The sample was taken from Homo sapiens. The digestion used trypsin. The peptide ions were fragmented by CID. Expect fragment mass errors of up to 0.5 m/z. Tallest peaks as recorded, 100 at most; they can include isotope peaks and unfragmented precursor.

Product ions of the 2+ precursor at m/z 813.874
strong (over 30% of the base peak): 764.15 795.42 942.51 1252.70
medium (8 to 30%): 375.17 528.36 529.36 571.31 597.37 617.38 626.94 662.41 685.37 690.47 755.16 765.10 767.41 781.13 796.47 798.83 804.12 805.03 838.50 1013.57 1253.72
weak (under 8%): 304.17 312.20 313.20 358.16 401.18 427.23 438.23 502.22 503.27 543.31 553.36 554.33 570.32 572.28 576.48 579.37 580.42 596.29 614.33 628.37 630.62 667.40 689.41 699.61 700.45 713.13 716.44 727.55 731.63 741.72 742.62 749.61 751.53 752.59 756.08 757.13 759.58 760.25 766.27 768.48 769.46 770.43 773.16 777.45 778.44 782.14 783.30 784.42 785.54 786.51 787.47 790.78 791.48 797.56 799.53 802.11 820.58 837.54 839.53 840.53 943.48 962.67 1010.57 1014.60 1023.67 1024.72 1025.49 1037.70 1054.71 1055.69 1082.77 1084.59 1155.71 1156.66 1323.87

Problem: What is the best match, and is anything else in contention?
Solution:
#1 C[Carbamidomethyl]E[Methyl]APAAAPEVSEEPR	90%

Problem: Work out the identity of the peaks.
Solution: 942.51 y8+; 1252.70 y12+; 1013.57 y9+; 685.37 b7+; 375.17 b3+; 626.94 y12++; 662.41 y13++; 617.38 y5+; 1253.72 y12+ M+1; 1084.59 y10+; 614.33 b6+; 943.48 y8+ M+1; 596.29 b6-H2O+; 1155.71 y11+; 543.31 b5+; 1010.57 b10+; 1014.60 y9+ M+1; 1156.66 y11+ M+1; 716.44 y6+; 667.40 b7-H2O+; 304.17 b2+

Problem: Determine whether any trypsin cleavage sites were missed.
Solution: It has none.

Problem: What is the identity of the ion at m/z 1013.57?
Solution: That's y9+ at m/z 1013.57, in other words the last 9 residues (APEVSEEPR), charge 1+.

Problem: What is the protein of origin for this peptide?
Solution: Neurogenic locus notch homolog protein 3 (NOTCH3, Q9UM47), residues 1372 to 1386.